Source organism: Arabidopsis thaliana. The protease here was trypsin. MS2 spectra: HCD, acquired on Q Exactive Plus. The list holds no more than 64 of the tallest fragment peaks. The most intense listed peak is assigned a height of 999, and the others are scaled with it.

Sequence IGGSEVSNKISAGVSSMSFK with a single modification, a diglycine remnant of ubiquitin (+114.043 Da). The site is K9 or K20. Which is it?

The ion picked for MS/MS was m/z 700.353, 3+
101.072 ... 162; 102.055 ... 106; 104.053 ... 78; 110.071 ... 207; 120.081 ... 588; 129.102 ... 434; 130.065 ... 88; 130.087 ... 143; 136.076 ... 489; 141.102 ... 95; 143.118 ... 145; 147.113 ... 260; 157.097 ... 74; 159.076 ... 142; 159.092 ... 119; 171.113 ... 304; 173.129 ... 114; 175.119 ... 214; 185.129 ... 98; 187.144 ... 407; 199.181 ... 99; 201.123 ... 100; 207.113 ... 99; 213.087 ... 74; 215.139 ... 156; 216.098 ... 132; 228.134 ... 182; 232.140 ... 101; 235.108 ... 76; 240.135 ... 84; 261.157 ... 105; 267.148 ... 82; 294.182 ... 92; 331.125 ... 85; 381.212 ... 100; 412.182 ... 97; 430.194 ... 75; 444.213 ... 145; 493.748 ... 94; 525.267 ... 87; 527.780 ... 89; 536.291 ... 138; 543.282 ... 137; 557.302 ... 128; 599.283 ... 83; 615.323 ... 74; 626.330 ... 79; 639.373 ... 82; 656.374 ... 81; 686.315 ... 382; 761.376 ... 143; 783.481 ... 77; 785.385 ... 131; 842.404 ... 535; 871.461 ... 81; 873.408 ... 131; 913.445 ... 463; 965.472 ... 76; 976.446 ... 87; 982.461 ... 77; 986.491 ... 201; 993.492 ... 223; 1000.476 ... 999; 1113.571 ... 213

IGGSEVSNK[GG]ISAGVSSMSFK, modified at K9. For y8 at 842.404, y9 at 913.445 and y10 at 1000.476, K9 gives a match and placement on K20 gives none.

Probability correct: 0.99
Matched peaks: 147.113 [y1 +K]; 294.182 [y2 +F]; 381.212 [y3 +S]; 599.283 [y5 +SM]; 686.315 [y6 +S]; 785.385 [y7 +V]; 842.404 [y8 +G]; 913.445 [y9 +A]; 1000.476 [y10 +S]; 1113.571 [y11 +I]; 993.492 [y19 2+]; 171.113 [b2 +IG]; 228.134 [b3 +G]; 444.213 [b5 +SE]; 543.282 [b6 +V]; 986.491 [b9 +SNK[GG]]; 493.748 [b9 2+]; 129.102 [y1-H2O]; 130.087 [y1-NH3]; 982.461 [y10-H2O]; 525.267 [b6-H2O]; 143.118 [a2]; 157.097 [int GV]; 159.076 [int SA]; 173.129 [int IS-CO]; 201.123 [int IS]; 207.113 [int SF-CO]; 216.098 [int SAG]; 235.108 [int SF]; 331.125 [int GGSE]; 430.194 [int EVSN]; 557.302 [int SNK[GG]I]; 102.055 [imm(E)]; 104.053 [imm(M)]; 120.081 [imm(F)]